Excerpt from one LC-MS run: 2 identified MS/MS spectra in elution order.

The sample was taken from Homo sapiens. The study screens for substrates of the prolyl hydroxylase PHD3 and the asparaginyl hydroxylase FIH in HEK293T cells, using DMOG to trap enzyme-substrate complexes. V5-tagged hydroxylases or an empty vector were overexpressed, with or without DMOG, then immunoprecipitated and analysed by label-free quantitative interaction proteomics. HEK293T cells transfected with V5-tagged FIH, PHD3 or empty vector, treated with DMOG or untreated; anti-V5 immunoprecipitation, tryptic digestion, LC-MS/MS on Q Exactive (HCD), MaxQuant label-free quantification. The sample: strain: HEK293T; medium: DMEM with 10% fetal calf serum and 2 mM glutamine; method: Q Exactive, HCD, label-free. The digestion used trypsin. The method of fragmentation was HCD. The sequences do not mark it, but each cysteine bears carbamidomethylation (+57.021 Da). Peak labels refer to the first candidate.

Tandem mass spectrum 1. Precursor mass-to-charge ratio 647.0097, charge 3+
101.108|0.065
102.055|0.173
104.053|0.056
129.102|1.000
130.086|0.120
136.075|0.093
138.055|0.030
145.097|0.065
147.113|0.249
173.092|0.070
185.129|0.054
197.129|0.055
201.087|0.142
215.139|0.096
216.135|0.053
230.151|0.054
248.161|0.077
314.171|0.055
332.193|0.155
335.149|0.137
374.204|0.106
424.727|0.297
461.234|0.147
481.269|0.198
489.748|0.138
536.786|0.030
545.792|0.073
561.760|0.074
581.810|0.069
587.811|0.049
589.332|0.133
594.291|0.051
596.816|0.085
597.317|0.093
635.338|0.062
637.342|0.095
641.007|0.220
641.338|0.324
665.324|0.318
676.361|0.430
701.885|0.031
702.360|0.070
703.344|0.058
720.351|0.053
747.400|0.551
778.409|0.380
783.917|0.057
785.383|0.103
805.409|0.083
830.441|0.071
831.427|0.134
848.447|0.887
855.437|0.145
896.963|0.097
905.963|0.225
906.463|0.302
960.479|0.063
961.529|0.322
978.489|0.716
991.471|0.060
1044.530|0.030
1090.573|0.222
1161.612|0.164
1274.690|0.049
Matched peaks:
147.113 y1
332.193 y3
461.234 y4
589.332 y5
676.361 y6
747.400 y7
848.447 y8
424.727 y8^2+
961.529 y9
481.269 y9^2+
1090.573 y10
545.792 y10^2+
1161.612 y11
1274.690 y12
701.885 y14^2+
855.437 y17^2+
905.963 y18^2+
230.151 b2
374.204 b4
594.291 b6
665.324 b7
778.409 b8
978.489 b10
489.748 b10^2+
596.816 b12^2+
896.963 b18^2+
129.102 y1-H2O
130.086 y1-NH3
830.441 y8-H2O
536.786 y10-H2O^2+
960.479 b10-H2O
587.811 b12-H2O^2+
101.108 a1
641.007 parent-H2O^3+
641.338 parent-NH3^3+
145.097 int. TA-CO
173.092 int. TA
185.129 int. AL
197.129 int. IT-H2O
201.087 int. AE
215.139 int. IT
216.135 int. SK
314.171 int. LAE
102.055 immonium E
136.075 immonium Y
597.317 b12^2+ 13C
906.463 y18^2+ 13C
Plausible peptides:
1. KTGSYGALAEITASKEGQK (99%)

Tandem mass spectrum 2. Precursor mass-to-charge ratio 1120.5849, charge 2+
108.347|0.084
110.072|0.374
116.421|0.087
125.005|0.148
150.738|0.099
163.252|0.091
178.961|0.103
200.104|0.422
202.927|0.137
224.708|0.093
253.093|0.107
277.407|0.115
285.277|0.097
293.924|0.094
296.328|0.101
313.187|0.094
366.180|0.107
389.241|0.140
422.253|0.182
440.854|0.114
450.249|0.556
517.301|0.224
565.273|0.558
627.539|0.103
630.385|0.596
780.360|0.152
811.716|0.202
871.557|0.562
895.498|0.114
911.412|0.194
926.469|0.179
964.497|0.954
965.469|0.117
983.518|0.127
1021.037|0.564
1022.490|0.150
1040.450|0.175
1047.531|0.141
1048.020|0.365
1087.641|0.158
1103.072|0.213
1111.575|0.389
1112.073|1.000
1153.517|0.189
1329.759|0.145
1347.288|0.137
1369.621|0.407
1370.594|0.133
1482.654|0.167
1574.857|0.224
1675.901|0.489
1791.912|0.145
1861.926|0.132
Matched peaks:
389.241 y3
517.301 y4
630.385 y5
871.557 y7
1087.641 y9
1329.759 y11
1574.857 y13
1675.901 y14
964.497 y16^2+
1021.037 y17^2+
200.104 b2
313.187 b3
450.249 b4
565.273 b5
780.360 b7
911.412 b8
1040.450 b9
1369.621 b12
926.469 b16^2+
1047.531 b18^2+
422.253 a4
1111.575 parent-H2O^2+
1112.073 parent-NH3^2+
253.093 int. HD
366.180 int. LHD
110.072 immonium H
Plausible peptides:
1. AQLHDTNMELTDLKLQLEK (99%)